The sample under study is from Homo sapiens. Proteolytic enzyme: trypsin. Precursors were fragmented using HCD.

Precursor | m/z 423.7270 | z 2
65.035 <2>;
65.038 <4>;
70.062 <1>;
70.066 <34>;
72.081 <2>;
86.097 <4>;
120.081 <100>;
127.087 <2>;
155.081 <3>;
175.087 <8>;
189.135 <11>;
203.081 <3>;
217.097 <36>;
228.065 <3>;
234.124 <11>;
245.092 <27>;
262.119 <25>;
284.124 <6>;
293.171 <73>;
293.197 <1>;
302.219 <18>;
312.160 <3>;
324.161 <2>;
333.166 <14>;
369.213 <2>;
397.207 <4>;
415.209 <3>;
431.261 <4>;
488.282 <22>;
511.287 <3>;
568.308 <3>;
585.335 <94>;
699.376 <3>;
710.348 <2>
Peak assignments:
ion	m/z
y1 +R[+14.0157]	189.135
y2 +L	302.219
y3 +E	431.261
y4 +G	488.282
y5 +P	585.335
y5 2+	293.171
y6 +N	699.376
b2 +FN	262.119
y5-NH3	568.308
b2-NH3	245.092
a2	234.124
parent-NH3 2+	415.209
PG-CO internal	127.087
PG internal	155.081
PGE internal	284.124
PGEL internal	397.207
imm P	70.066
imm L/I	86.097
imm F	120.081
ID: FNPGELR[+14.0157]
Confidence: 99%
Molecular formula: C38H59N11O11; From protein: Transcription elongation regulator 1 (TCERG1, O14776); Residues: 14-20; Precursor neutral mass: 845.439 Da